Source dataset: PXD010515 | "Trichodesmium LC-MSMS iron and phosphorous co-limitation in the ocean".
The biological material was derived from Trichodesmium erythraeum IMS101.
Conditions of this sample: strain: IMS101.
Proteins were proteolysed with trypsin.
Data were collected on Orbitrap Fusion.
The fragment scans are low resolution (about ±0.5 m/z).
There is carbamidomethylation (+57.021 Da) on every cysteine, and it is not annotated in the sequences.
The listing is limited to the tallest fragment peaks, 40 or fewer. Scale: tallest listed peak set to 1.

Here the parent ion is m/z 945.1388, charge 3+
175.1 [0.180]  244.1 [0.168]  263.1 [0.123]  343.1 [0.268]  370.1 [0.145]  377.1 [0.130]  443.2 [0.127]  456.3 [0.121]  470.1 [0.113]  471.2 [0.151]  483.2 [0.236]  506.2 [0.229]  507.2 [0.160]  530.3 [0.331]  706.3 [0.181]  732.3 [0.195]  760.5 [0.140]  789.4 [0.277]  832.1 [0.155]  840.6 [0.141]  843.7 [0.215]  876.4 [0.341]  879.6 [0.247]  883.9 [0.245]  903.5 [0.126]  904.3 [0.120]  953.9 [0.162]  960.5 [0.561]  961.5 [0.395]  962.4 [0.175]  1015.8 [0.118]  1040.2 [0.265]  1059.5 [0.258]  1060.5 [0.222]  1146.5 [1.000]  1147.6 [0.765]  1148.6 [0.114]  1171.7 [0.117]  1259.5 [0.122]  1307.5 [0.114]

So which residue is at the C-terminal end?
Arginine, R.

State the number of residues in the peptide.
27 residues long.

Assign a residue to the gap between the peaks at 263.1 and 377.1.
Observed difference: 114.0. Matching residue: asparagine (N). Residue mass: 114.0.

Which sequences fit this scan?
YVNEVTPSANISANNISVGNGSDELIR - high

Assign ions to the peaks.
y1 175.1
b2 263.1
b3 377.1
b4 506.2
y4 530.3
b6 706.3
y6 732.3
y7 789.4
y8 903.5
y9 960.5
y10 1059.5
y11 1146.5
y11 M+1 1147.6
y12 1259.5

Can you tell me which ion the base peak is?
The peak at m/z 1146.5 is the ion y11, which here means the last 11 residues (SVGNGSDELIR), charge 1+.

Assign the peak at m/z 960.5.
m/z: 960.5 | Ion: y9 | Description: the last 9 residues (GNGSDELIR), charge 1+